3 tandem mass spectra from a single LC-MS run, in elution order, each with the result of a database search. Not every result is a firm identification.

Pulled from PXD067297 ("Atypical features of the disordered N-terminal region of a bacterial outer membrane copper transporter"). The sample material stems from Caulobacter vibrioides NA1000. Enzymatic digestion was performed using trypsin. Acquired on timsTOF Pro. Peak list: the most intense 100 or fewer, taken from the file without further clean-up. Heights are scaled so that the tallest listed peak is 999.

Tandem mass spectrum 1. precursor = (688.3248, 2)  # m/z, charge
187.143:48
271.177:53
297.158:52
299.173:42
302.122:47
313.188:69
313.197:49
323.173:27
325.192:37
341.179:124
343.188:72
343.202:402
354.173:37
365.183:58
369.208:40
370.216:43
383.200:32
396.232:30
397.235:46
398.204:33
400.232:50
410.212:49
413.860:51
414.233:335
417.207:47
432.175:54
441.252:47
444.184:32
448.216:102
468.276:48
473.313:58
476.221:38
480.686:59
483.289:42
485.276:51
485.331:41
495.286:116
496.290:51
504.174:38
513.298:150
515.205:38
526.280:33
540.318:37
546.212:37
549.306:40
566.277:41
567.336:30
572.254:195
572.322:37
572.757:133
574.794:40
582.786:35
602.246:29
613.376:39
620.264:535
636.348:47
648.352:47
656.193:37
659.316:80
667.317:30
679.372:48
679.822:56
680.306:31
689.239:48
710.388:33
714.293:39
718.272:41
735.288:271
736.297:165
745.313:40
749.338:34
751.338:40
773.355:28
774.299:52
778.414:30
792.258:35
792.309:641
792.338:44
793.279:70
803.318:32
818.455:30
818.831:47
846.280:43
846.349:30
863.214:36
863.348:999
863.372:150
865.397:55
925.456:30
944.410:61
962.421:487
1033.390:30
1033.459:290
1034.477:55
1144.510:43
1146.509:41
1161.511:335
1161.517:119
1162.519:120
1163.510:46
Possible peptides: {"QLTAM(ox)DIDEPAR": "65%"}
Neutral mass: 1374.635 Da
Ion assignments:
962.421  y8
343.202  b3
414.233  b4
1033.459  b9
944.410  y8-H2O
325.192  b3-H2O
396.232  b4-H2O
679.822  prec-NH3²⁺

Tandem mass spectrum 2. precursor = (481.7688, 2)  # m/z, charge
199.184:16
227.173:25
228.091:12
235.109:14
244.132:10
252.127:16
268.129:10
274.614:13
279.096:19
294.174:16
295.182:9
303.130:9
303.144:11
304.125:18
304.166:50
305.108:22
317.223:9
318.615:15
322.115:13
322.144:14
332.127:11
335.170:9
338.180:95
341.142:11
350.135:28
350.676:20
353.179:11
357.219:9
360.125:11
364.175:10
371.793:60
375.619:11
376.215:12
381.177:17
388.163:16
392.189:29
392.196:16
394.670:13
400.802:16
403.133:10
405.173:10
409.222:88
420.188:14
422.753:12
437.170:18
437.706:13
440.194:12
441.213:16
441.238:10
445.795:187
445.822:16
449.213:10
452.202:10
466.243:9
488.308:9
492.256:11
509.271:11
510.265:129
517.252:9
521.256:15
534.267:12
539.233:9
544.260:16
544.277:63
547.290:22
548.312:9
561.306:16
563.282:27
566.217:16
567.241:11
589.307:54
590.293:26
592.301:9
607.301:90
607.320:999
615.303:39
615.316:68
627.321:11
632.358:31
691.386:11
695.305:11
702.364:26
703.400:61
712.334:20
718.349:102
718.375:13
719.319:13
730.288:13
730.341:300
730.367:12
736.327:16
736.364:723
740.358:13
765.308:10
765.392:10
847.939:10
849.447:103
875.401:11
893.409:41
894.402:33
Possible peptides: {"LIEPTAYR": "99%"}
Theoretical neutral mass: 961.5233 Da
Mass error: -0.2 ppm
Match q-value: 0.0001
Protein's organism: Caulobacter vibrioides
Neutral mass: 961.523 Da
Ion assignments:
338.180  y2
409.222  y3
510.265  y4
607.320  y5
304.166  y5²⁺
736.364  y6
849.447  y7
227.173  b2
392.196  y3-NH3
492.256  y4-H2O
589.307  y5-H2O
590.293  y5-NH3
718.349  y6-H2O
199.184  a2
Probably mixed in: AYDAYSFK, charge 2, m/z 482.72; its peaks: b2 235.109, b3 350.135, y4 544.277, y5 615.316, y6 730.341, y7 893.409

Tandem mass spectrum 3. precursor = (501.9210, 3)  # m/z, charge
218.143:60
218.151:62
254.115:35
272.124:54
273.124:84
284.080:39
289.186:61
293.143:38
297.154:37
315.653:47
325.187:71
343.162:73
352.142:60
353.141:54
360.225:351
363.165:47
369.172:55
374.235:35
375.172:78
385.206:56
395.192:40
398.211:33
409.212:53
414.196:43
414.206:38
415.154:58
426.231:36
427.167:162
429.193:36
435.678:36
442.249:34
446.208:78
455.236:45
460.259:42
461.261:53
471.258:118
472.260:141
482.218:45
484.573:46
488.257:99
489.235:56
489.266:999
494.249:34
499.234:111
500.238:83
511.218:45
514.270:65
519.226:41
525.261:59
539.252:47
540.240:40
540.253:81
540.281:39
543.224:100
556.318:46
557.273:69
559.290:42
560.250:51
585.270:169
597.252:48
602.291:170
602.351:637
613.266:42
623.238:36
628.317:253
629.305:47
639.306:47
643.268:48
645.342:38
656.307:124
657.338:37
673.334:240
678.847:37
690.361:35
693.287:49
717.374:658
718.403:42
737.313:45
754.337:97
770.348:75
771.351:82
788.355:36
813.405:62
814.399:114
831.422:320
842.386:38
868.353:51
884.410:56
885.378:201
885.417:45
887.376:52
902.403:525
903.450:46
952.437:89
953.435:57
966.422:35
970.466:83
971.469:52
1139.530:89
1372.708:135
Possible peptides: {"MKDLNANDLEAAAK": "50%", "MKDLNANDIEAAAK": "50%"}
Neutral mass: 1502.741 Da
Ion assignments (first sequence):
218.151  y2
289.186  y3
360.225  y4
489.266  y5
602.351  y6
717.374  y7
831.422  y8
1372.708  y13
375.172  b3
488.257  b4
602.291  b5
673.334  b6
902.403  b8
471.258  y5-H2O
813.405  y8-H2O
814.399  y8-NH3
585.270  b5-NH3
293.143  b5-NH3²⁺
656.307  b6-NH3
770.348  b7-NH3
885.378  b8-NH3
460.259  a4
645.342  a6
254.115  internal EAA-H2O
272.124  internal EAA
343.162  internal DLN
385.206  internal LEAA
414.196  internal DLNA